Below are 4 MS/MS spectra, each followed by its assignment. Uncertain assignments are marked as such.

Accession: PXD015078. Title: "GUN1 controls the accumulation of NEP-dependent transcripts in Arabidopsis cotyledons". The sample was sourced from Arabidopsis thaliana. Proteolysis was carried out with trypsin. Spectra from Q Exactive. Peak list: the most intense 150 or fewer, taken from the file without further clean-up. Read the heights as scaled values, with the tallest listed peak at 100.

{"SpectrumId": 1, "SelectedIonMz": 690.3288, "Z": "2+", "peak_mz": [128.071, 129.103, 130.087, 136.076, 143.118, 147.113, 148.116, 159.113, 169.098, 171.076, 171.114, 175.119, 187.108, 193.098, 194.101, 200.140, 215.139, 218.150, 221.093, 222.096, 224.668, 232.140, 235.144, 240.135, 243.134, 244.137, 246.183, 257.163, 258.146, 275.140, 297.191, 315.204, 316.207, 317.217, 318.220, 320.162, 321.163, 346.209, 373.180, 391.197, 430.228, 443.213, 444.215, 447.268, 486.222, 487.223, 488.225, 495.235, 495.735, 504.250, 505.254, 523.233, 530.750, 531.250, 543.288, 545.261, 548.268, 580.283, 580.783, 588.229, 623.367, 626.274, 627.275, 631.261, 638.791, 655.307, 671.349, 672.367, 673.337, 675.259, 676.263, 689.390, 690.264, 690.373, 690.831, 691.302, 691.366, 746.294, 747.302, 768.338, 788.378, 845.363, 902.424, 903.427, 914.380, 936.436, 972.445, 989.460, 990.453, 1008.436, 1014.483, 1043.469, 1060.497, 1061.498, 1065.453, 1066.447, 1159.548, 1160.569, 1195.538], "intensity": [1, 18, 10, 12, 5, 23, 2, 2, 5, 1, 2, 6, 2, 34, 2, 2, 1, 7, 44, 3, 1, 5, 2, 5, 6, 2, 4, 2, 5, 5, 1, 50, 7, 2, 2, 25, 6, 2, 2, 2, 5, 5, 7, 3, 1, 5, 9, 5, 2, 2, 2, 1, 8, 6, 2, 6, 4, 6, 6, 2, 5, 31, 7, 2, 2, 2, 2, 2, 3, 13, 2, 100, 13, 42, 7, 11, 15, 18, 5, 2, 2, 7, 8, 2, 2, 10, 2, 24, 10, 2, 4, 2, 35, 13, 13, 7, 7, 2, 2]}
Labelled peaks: 147.113 is y1 | 218.150 is y2 | 315.204 is y3 | 430.228 is y4 | 545.261 is y5 | 788.378 is y7 | 902.424 is y8 | 989.460 is y9 | 495.235 is y9 2+ | 1060.497 is y10 | 530.750 is y10 2+ | 1159.548 is y11 | 580.283 is y11 2+ | 221.093 is b2 | 320.162 is b3 | 391.197 is b4 | 1065.453 is b10 | 129.103 is y1-H2O | 130.087 is y1-NH3 | 200.140 is y2-H2O | 297.191 is y3-H2O | 972.445 is y9-NH3 | 486.222 is y9-H2O 2+ | 1043.469 is y10-NH3 | 373.180 is b4-H2O | 193.098 is a2 | 143.118 is internal VA-CO | 169.098 is internal PA | 171.114 is internal VA | 240.135 is internal VAS-H2O | 258.146 is internal VAS | 136.076 is imm Y | 148.116 is y1 isotope | 194.101 is a2 isotope | 222.096 is b2 isotope | 316.207 is y3 isotope | 321.163 is b3 isotope | 495.735 is y9 2+ isotope | 531.250 is y10 2+ isotope | 580.783 is y11 2+ isotope | 903.427 is y8 isotope | 1061.498 is y10 isotope | 1066.447 is b10 isotope
Possible sequences:
- GYVASNS(fo)KDDPAK, probability 90%
Bonds covered: 10 of 12; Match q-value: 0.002

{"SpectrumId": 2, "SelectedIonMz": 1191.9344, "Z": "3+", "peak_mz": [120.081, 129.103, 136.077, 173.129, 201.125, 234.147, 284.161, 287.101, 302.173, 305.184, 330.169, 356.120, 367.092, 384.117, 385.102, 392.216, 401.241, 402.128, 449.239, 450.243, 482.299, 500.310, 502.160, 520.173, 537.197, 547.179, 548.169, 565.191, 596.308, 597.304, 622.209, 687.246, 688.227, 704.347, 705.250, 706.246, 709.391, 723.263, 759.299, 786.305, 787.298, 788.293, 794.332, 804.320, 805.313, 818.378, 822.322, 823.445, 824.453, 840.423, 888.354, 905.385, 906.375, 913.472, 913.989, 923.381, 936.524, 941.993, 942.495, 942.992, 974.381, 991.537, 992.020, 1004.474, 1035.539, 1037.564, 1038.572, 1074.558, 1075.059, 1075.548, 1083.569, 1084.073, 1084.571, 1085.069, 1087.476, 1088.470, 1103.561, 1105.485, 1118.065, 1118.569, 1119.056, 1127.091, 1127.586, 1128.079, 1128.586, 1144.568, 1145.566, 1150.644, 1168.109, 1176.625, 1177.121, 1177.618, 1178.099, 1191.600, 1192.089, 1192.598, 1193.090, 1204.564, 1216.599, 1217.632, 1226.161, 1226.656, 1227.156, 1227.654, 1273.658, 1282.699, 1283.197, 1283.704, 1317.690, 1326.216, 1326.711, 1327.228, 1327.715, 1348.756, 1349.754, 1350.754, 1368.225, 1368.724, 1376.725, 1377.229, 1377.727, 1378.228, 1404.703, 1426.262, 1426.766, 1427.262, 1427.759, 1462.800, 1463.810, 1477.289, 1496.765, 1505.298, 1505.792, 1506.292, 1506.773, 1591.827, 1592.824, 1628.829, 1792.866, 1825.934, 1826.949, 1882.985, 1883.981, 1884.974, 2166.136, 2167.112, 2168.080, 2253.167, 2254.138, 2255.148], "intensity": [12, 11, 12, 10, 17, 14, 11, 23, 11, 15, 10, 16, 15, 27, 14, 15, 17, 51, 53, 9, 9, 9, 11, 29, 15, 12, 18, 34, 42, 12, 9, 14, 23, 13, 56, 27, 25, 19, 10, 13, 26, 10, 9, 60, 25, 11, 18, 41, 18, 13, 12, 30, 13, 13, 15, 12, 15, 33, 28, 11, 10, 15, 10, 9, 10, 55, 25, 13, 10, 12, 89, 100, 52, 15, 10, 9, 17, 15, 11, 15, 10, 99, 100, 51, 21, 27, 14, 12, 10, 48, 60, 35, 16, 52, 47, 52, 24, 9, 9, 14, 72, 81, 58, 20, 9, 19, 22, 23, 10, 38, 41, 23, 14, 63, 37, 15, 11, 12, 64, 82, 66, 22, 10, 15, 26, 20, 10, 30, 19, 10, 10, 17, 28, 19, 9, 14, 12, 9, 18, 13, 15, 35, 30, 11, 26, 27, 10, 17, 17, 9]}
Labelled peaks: 234.147 is y2 | 305.184 is y3 | 392.216 is y4 | 449.239 is y5 | 596.308 is y6 | 709.391 is y7 | 823.445 is y8 | 936.524 is y9 | 1037.564 is y10 | 1150.644 is y11 | 1348.756 is y13 | 1462.800 is y14 | 1591.827 is y15 | 1825.934 is y17 | 913.472 is y17 2+ | 1882.985 is y18 | 941.993 is y18 2+ | 991.537 is y19 2+ | 2166.136 is y21 | 1083.569 is y21 2+ | 2253.167 is y22 | 1127.091 is y22 2+ | 1176.625 is y23 2+ | 1226.161 is y24 2+ | 1282.699 is y25 2+ | 1326.216 is y26 2+ | 1376.725 is y27 2+ | 1426.262 is y28 2+ | 1505.298 is y30 2+ | 287.101 is b3 | 402.128 is b4 | 565.191 is b5 | 622.209 is b6 | 723.263 is b7 | 822.322 is b8 | 923.381 is b9 | 129.103 is y1-H2O | 1074.558 is y21-H2O 2+ | 1118.065 is y22-H2O 2+ | 1168.109 is y23-NH3 2+ | 1217.632 is y24-NH3 2+ | 1317.690 is y26-NH3 2+ | 1368.225 is y27-NH3 2+ | 384.117 is b4-H2O | 385.102 is b4-NH3 | 547.179 is b5-H2O | 548.169 is b5-NH3 | 705.250 is b7-H2O | 804.320 is b8-H2O | 805.313 is b8-NH3 | 905.385 is b9-H2O | 1105.485 is b11-H2O | 1204.564 is b12-H2O | 537.197 is a5 | 794.332 is a8 | 173.129 is internal TV-CO | 201.125 is internal TV | 284.161 is internal VSP | 302.173 is internal TVT | 401.241 is internal VTSI | 120.081 is imm F | 136.077 is imm Y | 450.243 is y5 isotope | 824.453 is y8 isotope | 942.495 is y18 2+ isotope | 942.992 is y18 2+ 2nd isotope | 1038.572 is y10 isotope | 1075.059 is y21-H2O 2+ isotope | 1084.073 is y21 2+ isotope | 1084.571 is y21 2+ 2nd isotope | 1085.069 is y21 2+ 3rd isotope | 1118.569 is y22-H2O 2+ isotope | 1127.586 is y22 2+ isotope | 1128.079 is y22 2+ 2nd isotope | 1128.586 is y22 2+ 3rd isotope | 1177.121 is y23 2+ isotope | 1177.618 is y23 2+ 2nd isotope | 1226.656 is y24 2+ isotope | 1227.156 is y24 2+ 2nd isotope | 1227.654 is y24 2+ 3rd isotope | 1283.197 is y25 2+ isotope | 1283.704 is y25 2+ 2nd isotope | 1326.711 is y26 2+ isotope | 1349.754 is y13 isotope | 1350.754 is y13 2nd isotope | 1368.724 is y27-NH3 2+ isotope | 1377.229 is y27 2+ isotope | 1377.727 is y27 2+ 2nd isotope | 1378.228 is y27 2+ 3rd isotope | 1426.766 is y28 2+ isotope | 1427.262 is y28 2+ 2nd isotope | 1427.759 is y28 2+ 3rd isotope | 1463.810 is y14 isotope | 1505.792 is y30 2+ isotope | 1506.292 is y30 2+ 2nd isotope | 1592.824 is y15 isotope | 1826.949 is y17 isotope | 1883.981 is y18 isotope | 1884.974 is y18 2nd isotope
Possible sequences:
- N(deam)GNDYGTVTSIVVSPSVGPHENPTITINLFGSASK, probability 85%
- NGN(deam)DYGTVTSIVVSPSVGPHENPTITINLFGSASK, probability 10%
The doubt is over which residue is modified.
Bonds covered: 28 of 34; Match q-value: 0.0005

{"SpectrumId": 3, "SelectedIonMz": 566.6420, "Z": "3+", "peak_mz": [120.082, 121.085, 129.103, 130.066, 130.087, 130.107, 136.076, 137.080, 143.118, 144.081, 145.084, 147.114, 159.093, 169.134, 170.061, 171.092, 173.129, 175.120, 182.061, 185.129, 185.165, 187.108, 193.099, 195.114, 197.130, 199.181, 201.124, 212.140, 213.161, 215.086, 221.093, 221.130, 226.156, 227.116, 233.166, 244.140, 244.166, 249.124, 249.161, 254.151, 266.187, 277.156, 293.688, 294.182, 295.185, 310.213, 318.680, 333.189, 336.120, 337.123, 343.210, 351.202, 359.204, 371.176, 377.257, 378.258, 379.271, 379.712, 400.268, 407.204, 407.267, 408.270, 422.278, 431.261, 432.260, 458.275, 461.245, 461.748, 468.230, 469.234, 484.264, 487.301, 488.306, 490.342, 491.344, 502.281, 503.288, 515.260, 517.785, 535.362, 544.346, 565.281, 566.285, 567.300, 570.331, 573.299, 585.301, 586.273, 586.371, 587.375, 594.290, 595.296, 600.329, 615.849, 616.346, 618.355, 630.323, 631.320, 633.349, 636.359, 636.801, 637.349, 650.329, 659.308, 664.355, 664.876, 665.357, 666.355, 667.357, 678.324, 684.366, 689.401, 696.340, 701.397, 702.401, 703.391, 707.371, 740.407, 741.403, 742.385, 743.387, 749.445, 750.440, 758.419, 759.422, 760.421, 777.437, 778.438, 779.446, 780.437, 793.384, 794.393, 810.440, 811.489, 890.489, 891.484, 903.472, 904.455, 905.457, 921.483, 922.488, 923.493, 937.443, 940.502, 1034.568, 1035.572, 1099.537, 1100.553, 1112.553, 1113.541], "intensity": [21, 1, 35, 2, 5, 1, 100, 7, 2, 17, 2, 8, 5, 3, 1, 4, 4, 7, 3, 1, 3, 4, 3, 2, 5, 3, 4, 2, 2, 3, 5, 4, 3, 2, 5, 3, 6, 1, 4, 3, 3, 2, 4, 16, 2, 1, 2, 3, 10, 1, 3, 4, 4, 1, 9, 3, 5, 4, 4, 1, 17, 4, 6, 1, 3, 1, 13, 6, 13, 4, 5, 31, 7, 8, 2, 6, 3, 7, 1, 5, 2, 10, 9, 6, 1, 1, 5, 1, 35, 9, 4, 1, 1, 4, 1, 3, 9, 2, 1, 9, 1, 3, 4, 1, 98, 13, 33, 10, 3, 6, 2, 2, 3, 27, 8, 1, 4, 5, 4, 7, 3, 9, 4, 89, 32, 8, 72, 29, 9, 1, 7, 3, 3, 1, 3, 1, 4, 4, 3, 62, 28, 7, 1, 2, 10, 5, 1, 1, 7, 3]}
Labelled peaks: 147.114 is y1 | 244.166 is y2 | 400.268 is y3 | 487.301 is y4 | 586.371 is y5 | 293.688 is y5 2+ | 701.397 is y6 | 351.202 is y6 2+ | 758.419 is y7 | 379.712 is y7 2+ | 921.483 is y8 | 461.245 is y8 2+ | 1034.568 is y9 | 517.785 is y9 2+ | 615.849 is y11 2+ | 371.176 is b3 | 468.230 is b4 | 664.355 is b6 | 777.437 is b7 | 940.502 is b8 | 1112.553 is b10 | 129.103 is y1-H2O | 130.087 is y1-NH3 | 226.156 is y2-H2O | 684.366 is y6-NH3 | 740.407 is y7-H2O | 903.472 is y8-H2O | 904.455 is y8-NH3 | 215.086 is a2 | 636.359 is a6 | 749.445 is a7 | 169.134 is internal PV-CO | 185.165 is internal VI-CO | 187.108 is internal VS | 193.099 is internal YG-CO | 195.114 is internal PP | 197.130 is internal PV | 213.161 is internal VI | 221.093 is internal YG | 244.140 is internal SR | 249.161 is internal IY-CO | 277.156 is internal IY | 294.182 is internal PPV | 310.213 is internal PVI | 336.120 is internal YGD | 343.210 is internal VSR | 407.267 is internal PPVI | 422.278 is internal VKPP | 570.331 is internal PPVIY | 136.076 is imm Y | 130.107 is y1-H2O isotope | 137.080 is imm Y isotope | 295.185 is internal PPV isotope | 337.123 is internal YGD isotope | 408.270 is internal PPVI isotope | 461.748 is y8 2+ isotope | 469.234 is b4 isotope | 488.306 is y4 isotope | 587.375 is y5 isotope | 616.346 is y11 2+ isotope | 665.357 is b6 isotope | 666.355 is b6 2nd isotope | 667.357 is b6 3rd isotope | 702.401 is y6 isotope | 759.422 is y7 isotope | 760.421 is y7 2nd isotope | 778.438 is b7 isotope | 779.446 is b7 2nd isotope | 905.457 is y8-NH3 isotope | 922.488 is y8 isotope | 923.493 is y8 2nd isotope | 1035.572 is y9 isotope
Possible sequences:
- C(pyrocam)VKPPVIYGDVSRPK, probability 70%

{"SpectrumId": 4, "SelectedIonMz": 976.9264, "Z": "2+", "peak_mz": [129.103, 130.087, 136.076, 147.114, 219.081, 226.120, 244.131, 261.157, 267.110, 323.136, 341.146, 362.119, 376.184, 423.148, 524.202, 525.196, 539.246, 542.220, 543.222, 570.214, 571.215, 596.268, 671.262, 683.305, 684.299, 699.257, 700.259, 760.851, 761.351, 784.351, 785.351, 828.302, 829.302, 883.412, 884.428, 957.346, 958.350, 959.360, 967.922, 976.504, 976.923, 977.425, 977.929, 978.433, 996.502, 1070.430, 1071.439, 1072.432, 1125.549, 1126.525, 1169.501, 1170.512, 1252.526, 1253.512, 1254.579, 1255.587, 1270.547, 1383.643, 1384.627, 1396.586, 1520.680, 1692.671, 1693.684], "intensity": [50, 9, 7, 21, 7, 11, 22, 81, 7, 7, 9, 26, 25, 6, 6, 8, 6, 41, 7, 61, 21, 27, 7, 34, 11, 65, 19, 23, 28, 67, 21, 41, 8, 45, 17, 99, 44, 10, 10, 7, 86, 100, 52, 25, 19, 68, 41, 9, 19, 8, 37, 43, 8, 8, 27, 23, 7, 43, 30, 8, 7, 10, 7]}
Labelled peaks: 147.114 is y1 | 261.157 is y2 | 376.184 is y3 | 539.246 is y4 | 596.268 is y5 | 683.305 is y6 | 784.351 is y7 | 883.412 is y8 | 996.502 is y9 | 1125.549 is y10 | 1254.579 is y11 | 1383.643 is y12 | 1520.680 is y13 | 760.851 is y13 2+ | 362.119 is b3 | 570.214 is b5 | 699.257 is b6 | 828.302 is b7 | 957.346 is b8 | 1070.430 is b9 | 1169.501 is b10 | 1270.547 is b11 | 1692.671 is b15 | 129.103 is y1-H2O | 130.087 is y1-NH3 | 244.131 is y2-NH3 | 1252.526 is b11-H2O | 1396.586 is b13-H2O | 542.220 is a5 | 671.262 is a6 | 967.922 is parent-H2O 2+ | 976.923 is parent 2+ | 267.110 is internal HE | 525.196 is internal HEEE | 136.076 is imm Y | 543.222 is a5 isotope | 571.215 is b5 isotope | 700.259 is b6 isotope | 761.351 is y13 2+ isotope | 785.351 is y7 isotope | 829.302 is b7 isotope | 958.350 is b8 isotope | 959.360 is b8 2nd isotope | 977.425 is parent 2+ isotope | 977.929 is parent 2+ 2nd isotope | 978.433 is parent 2+ 3rd isotope | 1071.439 is b9 isotope | 1170.512 is b10 isotope | 1255.587 is y11 isotope | 1693.684 is b15 isotope
Possible sequences:
- C(pyrocam)FAAHEEEIVTSGYDNK, probability 70%